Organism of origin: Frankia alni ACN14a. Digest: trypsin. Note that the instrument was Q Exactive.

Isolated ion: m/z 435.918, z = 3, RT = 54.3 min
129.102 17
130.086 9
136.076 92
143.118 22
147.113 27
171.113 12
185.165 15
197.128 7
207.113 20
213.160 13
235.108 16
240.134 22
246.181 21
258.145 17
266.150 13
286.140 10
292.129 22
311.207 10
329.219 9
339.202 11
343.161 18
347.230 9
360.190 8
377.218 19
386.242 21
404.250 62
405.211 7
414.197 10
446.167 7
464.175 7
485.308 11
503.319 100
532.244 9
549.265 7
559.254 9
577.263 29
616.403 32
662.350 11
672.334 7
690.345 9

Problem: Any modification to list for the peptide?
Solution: Modifications to report: none.

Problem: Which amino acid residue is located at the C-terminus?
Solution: Residue: lysine (K).

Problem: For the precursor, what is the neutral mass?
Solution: The calculation (m/z − 1.00728) × 3 returns 1304.732 Da.

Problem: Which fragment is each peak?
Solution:
129.10: y1-H2O+
130.09: y1-NH3+
136.08: immonium Y
143.12: GI-CO internal
147.11: y1+
171.11: GI internal
185.17: IV-CO internal
207.11: a2+
213.16: IV internal
235.11: b2+
240.13: VGT-H2O internal
246.18: y2+
258.15: VGT internal
286.14: IGD internal
292.13: b3+
329.22: y3-H2O+
343.16: GIGD internal
347.23: y3+
377.22: a4+
386.24: y4-H2O+
404.25: y4+
405.21: b4+
485.31: y5-H2O+
503.32: y5+
549.27: a6+
559.25: b6-H2O+
577.26: b6+
616.40: y6+
662.35: a7+
672.33: b7-H2O+
690.35: b7+

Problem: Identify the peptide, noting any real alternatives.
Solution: YAGIGDIIVGTVK (firm)